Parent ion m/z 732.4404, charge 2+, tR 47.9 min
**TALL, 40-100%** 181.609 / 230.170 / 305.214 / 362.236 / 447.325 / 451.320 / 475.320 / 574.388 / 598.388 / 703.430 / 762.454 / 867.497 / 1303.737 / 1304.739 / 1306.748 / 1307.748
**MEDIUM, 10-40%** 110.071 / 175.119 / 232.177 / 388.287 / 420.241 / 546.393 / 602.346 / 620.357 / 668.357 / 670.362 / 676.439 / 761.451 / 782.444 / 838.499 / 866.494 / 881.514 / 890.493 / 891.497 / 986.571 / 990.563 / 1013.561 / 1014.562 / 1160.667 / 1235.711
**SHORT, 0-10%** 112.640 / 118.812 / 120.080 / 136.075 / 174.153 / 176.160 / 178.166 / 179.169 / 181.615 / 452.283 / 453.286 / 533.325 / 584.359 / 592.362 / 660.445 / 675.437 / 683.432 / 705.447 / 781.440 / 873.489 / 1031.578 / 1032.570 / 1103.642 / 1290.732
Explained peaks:
ion	m/z
F immonium	120.080
Y immonium	136.075
cleaved tag	305.214
b1	362.236
a2	447.325
y1	451.320
b2	475.320
a3	546.393
b3	574.388
y2	598.388
a4	675.437
b4	703.430
y3	761.451
a5	838.499
b5	866.494
y4	890.493
b6	1013.561
Possible sequences: {"[TMTpro]-GLVEYFK[TMTpro]": "99%"}
Mods: a TMTpro tag on the N-terminus and a TMTpro tag on K7
Molecular formula: C58[13C]14H112N10[15N]4O17
Calculated monoisotopic mass: 1462.8681 Da
Error: -1.3 ppm
Taxon: Homo sapiens
Residues whose order the peaks leave open: none

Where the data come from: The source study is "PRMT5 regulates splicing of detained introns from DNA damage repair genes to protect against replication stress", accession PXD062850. The biological source of the sample is Homo sapiens. Sample details: material: Merkel cell carcinoma cells. The digesting enzyme was trypsin. The peptide ions were fragmented by HCD; the mass spectrometer was Orbitrap Eclipse.